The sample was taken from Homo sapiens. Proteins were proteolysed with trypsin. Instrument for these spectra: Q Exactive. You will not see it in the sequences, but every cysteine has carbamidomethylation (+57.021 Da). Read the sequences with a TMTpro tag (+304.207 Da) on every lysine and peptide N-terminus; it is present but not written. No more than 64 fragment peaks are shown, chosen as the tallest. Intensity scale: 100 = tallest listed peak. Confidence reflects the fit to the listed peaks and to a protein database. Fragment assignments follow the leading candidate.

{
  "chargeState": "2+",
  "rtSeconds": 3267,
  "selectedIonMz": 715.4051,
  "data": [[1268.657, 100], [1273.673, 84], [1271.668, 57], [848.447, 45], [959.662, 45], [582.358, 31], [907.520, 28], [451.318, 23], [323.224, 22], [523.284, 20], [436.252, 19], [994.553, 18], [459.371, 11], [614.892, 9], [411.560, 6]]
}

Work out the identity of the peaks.
436.252: b1+, 451.318: y1+, 523.284: b2+, 582.358: y2+, 848.447: b5+, 907.520: y5+, 994.553: y6+

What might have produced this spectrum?
MSPLDMK [high]

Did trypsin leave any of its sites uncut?
No site was missed.